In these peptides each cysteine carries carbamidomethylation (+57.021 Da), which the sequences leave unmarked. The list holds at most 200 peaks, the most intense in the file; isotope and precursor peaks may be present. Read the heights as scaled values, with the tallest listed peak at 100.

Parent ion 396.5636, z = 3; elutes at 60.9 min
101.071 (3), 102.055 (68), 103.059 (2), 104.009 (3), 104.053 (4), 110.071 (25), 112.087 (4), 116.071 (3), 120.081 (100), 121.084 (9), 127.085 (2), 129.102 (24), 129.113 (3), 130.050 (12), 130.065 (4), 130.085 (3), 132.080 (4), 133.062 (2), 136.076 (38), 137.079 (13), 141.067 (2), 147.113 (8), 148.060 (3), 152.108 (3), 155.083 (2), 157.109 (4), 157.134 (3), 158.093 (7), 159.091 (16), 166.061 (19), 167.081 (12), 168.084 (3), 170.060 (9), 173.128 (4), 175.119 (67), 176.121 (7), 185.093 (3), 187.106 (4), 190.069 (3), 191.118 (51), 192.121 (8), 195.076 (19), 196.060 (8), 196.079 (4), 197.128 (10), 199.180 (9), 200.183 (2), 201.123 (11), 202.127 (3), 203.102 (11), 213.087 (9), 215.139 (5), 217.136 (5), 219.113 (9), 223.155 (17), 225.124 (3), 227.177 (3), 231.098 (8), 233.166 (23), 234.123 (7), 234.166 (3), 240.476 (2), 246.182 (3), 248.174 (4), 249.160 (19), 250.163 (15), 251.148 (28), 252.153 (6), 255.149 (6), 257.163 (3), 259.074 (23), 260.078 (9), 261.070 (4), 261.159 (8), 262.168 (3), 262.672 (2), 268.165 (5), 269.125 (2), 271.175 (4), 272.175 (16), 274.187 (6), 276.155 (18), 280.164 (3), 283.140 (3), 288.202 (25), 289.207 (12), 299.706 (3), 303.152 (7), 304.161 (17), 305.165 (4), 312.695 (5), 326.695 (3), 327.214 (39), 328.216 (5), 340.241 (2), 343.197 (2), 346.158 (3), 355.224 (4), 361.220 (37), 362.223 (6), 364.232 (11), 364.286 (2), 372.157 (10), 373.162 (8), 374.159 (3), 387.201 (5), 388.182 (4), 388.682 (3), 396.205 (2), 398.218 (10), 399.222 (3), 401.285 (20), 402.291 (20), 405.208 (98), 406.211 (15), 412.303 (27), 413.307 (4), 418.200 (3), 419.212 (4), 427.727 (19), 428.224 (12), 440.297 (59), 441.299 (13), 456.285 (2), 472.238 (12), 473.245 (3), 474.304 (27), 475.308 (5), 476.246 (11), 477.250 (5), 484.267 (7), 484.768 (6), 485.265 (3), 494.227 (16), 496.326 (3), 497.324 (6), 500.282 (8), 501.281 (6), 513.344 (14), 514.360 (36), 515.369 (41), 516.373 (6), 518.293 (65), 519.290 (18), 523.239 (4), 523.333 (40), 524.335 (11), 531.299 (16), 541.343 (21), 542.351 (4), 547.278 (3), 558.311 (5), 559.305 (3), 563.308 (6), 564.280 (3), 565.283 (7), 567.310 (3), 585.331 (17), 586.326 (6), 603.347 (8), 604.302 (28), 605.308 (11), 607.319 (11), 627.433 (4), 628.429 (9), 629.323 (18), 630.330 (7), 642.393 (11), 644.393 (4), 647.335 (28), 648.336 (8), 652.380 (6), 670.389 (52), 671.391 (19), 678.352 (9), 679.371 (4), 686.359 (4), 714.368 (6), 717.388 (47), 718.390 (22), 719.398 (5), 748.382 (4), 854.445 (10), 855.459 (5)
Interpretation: RLGLTELTER - near certain
Chemical formula: C50H90N16O17
Calculated monoisotopic mass: 1186.6670 Da
Cleavages seen: 7 of 9
Order not fixed by the main ion series: R1-G3
Marked peaks: 175.12 = y1, 304.16 = y2, 405.21 = y3, 518.29 = y4, 647.34 = y5, 748.38 = y6, 327.21 = b3, 440.30 = b4, 541.34 = b5, 271.18 = b5(2+), 670.39 = b6, 157.11 = y1-H2O, 158.09 = y1-NH3, 387.20 = y3-H2O, 388.18 = y3-NH3, 500.28 = y4-H2O, 629.32 = y5-H2O, 127.09 = b2-NH3(2+), 523.33 = b5-H2O, 262.17 = b5-H2O(2+), 652.38 = b6-H2O, 326.70 = b6-H2O(2+), 129.11 = a1, 412.30 = a4, 642.39 = a6, 102.06 = E immonium, 112.09 = R-NH3 immonium, 103.06 = E immonium iso1, 176.12 = y1 iso1, 305.17 = y2 iso1, 328.22 = b3 iso1, 406.21 = y3 iso1, 413.31 = a4 iso1, 441.30 = b4 iso1, 524.34 = b5-H2O iso1, 542.35 = b5 iso1, 630.33 = y5-H2O iso1, 648.34 = y5 iso1, 671.39 = b6 iso1
Likely co-fragmented peptide: AFIHIQDSVR, 3+, precursor 395.88. Ions: 219.11 = b2, 274.19 = y2, 361.22 = y3, 476.25 = y4, 604.30 = y5, 717.39 = y6, 854.45 = y7

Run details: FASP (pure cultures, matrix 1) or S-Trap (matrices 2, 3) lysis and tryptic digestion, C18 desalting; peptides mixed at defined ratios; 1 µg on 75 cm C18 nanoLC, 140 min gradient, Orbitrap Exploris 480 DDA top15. Cleaved with trypsin. Fragmentation by HCD; spectra measured on Orbitrap Exploris 480.